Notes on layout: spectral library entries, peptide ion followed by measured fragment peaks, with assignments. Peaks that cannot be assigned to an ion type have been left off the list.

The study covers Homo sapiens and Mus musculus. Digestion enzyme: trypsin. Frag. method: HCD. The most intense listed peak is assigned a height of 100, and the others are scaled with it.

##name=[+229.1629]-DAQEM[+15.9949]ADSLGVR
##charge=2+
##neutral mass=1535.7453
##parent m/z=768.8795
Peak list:
158.092; 3 y1-NH3
175.119; 10 y1
230.170; 19 tag ion
257.160; 2 y2-NH3
314.183; 4 y3-NH3
317.202; 3 a1
331.209; 2 y3
345.197; 13 b1
388.239; 3 a2
416.235; 6 b2
444.293; 2 y4
516.299; 3 a3
531.324; 30 y5
544.293; 9 b3
645.341; 7 a4
673.335; 9 b4
717.389; 3 y7
736.880; 100 prec-CH4SO 2+
756.368; 3 b5-CH4SO
800.426; 5 y8-CH4SO
827.411; 2 b6-CH4SO
929.469; 2 y9-CH4SO
942.433; 12 b7-CH4SO
1006.429; 2 b7
1029.469; 4 b8-CH4SO
1057.521; 3 y10-CH4SO
1128.559; 9 y11-CH4SO
1199.568; 3 b10-CH4SO
1298.641; 3 b11-CH4SO
How sure: near certain, 99%

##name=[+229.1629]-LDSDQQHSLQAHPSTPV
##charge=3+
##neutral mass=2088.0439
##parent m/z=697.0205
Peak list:
110.071; 59 H immonium
215.139; 100 y2
230.169; 53 tag ion
235.118; 14 HP internal
298.177; 7 y3-H2O
316.188; 15 y3
343.253; 17 b1
458.282; 20 b2
500.276; 10 y5
527.265; 18 b7 2+
545.312; 9 b3
561.772; 17 b8-H2O 2+
570.780; 42 b8 2+
618.316; 26 b9-H2O 2+
627.322; 21 b9 2+
660.344; 53 b4
682.350; 10 b10-H2O 2+
682.839; 7 b10-NH3 2+
691.350; 70 b10 2+
718.354; 9 b11-NH3 2+
726.869; 56 b11 2+
772.882; 6 y14 2+
788.404; 25 b5
795.402; 19 b12 2+
888.465; 10 a6
916.460; 52 b6
1053.521; 8 b7
How sure: near certain, 99%